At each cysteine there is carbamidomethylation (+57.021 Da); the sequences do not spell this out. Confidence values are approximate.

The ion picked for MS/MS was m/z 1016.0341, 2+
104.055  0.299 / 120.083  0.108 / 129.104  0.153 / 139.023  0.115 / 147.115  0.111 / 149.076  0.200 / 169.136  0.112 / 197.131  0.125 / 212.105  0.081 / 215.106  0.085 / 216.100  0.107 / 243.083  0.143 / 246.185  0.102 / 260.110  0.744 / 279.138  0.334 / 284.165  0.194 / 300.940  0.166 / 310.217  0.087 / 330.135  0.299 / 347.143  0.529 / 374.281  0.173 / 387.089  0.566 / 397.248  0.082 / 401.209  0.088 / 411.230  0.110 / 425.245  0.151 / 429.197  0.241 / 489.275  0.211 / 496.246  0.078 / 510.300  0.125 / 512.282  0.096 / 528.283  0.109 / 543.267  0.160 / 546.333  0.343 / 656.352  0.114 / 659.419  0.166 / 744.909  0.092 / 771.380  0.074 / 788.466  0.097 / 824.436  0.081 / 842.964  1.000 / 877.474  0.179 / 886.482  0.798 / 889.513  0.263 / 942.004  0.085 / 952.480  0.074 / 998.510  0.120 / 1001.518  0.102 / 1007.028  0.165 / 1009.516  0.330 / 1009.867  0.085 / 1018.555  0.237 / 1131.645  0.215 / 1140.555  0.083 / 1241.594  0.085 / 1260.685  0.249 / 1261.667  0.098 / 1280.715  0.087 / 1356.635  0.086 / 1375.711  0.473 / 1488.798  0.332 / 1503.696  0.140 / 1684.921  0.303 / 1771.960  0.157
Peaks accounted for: 147.115 (y1 +K), 246.185 (y2 +V), 374.281 (y3 +K), 546.333 (y5 +GD), 659.419 (y6 +I), 788.466 (y7 +E), 889.513 (y8 +T), 1018.555 (y9 +E), 1131.645 (y10 +L), 1260.685 (y11 +E), 1375.711 (y12 +D), 1488.798 (y13 +L), 744.909 (y13^2), 1684.921 (y15 +PV), 842.964 (y15^2), 1771.960 (y16 +S), 886.482 (y16^2), 260.110 (b2 +MQ), 347.143 (b3 +S), 543.267 (b5 +PV), 656.352 (b6 +L), 771.380 (b7 +D), 129.104 (y1-18), 877.474 (y16-18^2), 942.004 (y17-17^2), 243.083 (b2-17), 1007.028 (prec-18^2), 169.136 (int. PV-28), 197.131 (int. PV), 216.100 (int. QS), 284.165 (int. SPV), 310.217 (int. PVL), 397.248 (int. SPVL), 401.209 (int. TEIG), 425.245 (int. PVLD), 104.055 (imm(M))
Candidate: MQSPVLDELETEIGDKVK (prob. 99%)
Modifications: none; Molecular formula: C87H147N21O32S; Monoisotopic mass: 2030.0242 Da; Mass error: +14.5 ppm; Species: Carnobacterium maltaromaticum; Observed mass: 2030.054 Da; Order taken from the database: M1-Q2, P4-V5, G14-D15

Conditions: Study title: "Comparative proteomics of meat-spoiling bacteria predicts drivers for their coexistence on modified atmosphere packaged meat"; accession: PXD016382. Sample conditions: material: bacterial cells; medium: meat simulation medium; time: exponential growth phase. The enzyme used for digestion was trypsin. Which instrument and fragmentation? Q Exactive HF-X and HCD.